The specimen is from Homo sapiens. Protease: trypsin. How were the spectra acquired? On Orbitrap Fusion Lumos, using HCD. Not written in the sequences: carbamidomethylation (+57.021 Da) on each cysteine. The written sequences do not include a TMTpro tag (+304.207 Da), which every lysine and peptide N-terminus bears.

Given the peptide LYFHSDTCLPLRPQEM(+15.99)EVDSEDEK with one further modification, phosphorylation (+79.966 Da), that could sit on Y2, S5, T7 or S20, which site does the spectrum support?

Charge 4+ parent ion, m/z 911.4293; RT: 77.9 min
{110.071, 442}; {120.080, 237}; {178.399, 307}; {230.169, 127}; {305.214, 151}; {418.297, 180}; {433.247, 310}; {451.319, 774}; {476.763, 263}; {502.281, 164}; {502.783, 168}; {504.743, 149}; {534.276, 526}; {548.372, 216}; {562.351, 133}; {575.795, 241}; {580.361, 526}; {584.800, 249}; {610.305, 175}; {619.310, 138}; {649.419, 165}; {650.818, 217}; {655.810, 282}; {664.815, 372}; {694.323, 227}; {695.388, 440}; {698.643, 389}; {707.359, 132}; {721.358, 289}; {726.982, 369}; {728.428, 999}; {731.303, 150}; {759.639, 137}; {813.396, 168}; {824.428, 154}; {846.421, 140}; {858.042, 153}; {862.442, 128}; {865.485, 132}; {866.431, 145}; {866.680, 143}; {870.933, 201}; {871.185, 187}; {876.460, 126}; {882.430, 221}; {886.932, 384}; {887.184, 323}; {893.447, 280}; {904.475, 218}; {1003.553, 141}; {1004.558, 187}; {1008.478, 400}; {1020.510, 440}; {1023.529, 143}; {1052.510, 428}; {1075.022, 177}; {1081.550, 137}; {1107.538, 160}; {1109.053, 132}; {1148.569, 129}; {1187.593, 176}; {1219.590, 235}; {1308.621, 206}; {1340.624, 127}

With the modification on S20 there is a fit to b7++ at 584.800, b8++ at 664.815 and b9++ at 721.358; with it on T7 there is not. When tested against b6++ at 534.276, b8++ at 664.815 and b9++ at 721.358, the placement at S20 holds and the placement at S5 does not. b6++ at 534.276, b8++ at 664.815 and b3+ at 728.428 can be explained by S20 but not by Y2. The modified site is S20, giving LYFHSDTCLPLRPQEM(+15.99)EVDS(+79.97)EDEK.

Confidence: 0.99
Ions assigned:
110.071: Imm-H
120.080: Imm-F
305.214: cleaved tag
418.297: b1+
433.247: b4++
451.319: y1+
476.763: b5++
504.743: y6-H3PO4++
534.276: b6++
562.351: y2-H2O+
575.795: b7-H2O++
580.361: y2+
584.800: b7++
655.810: b8-H2O++
664.815: b8++
695.388: y3+
721.358: b9++
728.428: b3+
813.396: b17+++
824.428: y4+
846.421: b18+++
865.485: b4+
886.932: precursor-H3PO4++++
887.184: precursor-H3PO4++++ M+1
893.447: y5-H3PO4+
904.475: b12++
1008.478: y6-H3PO4+
1052.510: y15-H3PO4++
1081.550: b15++
1107.538: y7-H3PO4+
1109.053: y16-H3PO4++
1219.590: b17++
1340.624: y20-H3PO4++